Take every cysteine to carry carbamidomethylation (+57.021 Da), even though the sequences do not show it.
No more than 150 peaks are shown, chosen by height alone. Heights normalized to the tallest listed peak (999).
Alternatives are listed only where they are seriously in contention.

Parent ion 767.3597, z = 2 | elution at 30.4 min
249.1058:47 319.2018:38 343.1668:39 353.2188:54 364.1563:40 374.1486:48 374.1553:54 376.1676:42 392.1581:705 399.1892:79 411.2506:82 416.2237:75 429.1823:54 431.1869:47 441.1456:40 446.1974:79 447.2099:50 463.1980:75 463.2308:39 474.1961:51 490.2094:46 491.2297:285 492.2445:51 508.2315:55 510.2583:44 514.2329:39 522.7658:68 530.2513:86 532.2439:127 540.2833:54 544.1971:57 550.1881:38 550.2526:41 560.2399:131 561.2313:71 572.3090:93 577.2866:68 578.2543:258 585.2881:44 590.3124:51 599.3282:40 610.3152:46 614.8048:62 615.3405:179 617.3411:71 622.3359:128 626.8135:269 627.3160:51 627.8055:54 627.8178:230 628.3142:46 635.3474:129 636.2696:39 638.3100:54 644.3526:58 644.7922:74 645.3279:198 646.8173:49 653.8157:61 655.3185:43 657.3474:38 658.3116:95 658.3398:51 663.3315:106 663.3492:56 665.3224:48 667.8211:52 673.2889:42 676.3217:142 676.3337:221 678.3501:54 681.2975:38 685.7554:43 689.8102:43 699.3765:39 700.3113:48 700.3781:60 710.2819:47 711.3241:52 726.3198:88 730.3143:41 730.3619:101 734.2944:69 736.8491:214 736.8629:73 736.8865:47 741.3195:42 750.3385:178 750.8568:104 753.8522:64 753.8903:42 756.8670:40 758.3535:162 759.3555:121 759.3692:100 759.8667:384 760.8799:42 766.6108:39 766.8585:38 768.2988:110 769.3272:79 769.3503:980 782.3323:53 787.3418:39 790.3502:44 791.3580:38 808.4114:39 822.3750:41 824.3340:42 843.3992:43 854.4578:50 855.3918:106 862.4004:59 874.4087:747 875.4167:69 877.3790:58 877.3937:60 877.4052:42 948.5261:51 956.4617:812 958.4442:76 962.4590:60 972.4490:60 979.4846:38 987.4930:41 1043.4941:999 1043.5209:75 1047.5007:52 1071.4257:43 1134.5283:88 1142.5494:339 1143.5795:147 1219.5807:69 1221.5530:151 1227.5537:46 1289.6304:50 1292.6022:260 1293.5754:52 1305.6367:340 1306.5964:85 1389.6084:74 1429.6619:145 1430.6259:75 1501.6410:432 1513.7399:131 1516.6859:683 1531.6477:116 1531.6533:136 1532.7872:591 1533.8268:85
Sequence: NNYVSPEDGFHVR
Reliability: 0.99
Molecular formula: C67H96N20O22
Intensity explained: 27%
Cleavages seen: 7 of 12
Precursor neutral mass: 1532.705 Da
Residues whose order the peaks leave open: P6-E7, G9-F10, H11-R13
Fragment matches:
364.1563  a3
374.1486  b3-H2O
392.1581  b3
411.2506  y3
463.2308  a4
474.1961  b4-NH3
491.2297  b4
560.2399  b5-H2O
561.2313  b5-NH3
578.2543  b5
615.3405  y5
644.7922  y11-NH3++
730.3619  y6
758.3535  precursor-H2O++
787.3418  b7-NH3
956.4617  y8
1043.4941  y9
1142.5494  y10
1305.6367  y11
Probably co-isolated: IQASSGLSDEEIER (2+, m/z 767.37): y7 877.3937, y9 1047.5007, y10 1134.5283, y12 1292.6022

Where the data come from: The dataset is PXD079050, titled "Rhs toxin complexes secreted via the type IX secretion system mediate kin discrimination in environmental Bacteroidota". The sample derives from Chryseobacterium nematophagum. The sample: material: culture supernatant (secreted proteins); genotype: wild type; time: overnight culture; extract: TCA precipitation. Cleavage enzyme: trypsin. MS instrument: timsTOF HT.